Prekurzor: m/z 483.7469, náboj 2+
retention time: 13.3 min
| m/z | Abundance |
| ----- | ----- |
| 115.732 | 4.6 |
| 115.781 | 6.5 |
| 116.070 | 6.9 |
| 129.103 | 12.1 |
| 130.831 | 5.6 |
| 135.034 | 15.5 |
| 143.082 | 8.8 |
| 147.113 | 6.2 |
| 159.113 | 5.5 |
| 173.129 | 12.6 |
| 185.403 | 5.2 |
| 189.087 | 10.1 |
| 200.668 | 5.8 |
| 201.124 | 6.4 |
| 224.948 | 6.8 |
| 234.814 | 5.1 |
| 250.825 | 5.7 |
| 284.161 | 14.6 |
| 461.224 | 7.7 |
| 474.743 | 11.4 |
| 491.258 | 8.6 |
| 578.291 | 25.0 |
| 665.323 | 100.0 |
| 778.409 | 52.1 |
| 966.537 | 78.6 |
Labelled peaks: y4 = 491.26, y5 +S = 578.29, y6 +S = 665.32, y7 +I = 778.41, b2 +ST = 189.09, b3-H2O = 284.16, p-H2O²⁺ = 474.74, int(IS-CO) = 173.13, int(IS) = 201.12
Top hit: STISSSTQR, probability 0.98
Mods: none; Chemical formula: C37H67N13O17; Intensity explained: 56%; Bond coverage: 4 of 8; Precursor neutral mass: 965.479 Da; Order not shown by the fragments: S1-T2, S6-R9

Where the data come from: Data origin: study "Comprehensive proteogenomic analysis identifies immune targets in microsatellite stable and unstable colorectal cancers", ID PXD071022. The biological material was derived from Homo sapiens. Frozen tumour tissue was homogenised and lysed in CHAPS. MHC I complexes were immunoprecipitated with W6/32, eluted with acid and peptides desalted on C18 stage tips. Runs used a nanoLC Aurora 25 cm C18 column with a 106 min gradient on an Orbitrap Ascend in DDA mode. The sample: material: primary tumor tissue (colon); clinical group: gastrointestinal stromal tumor; extract: HLA class I peptides (W6/32 immunoprecipitation). Prep note: protease digestion skipped. Mass spectrometer used: Orbitrap Ascend.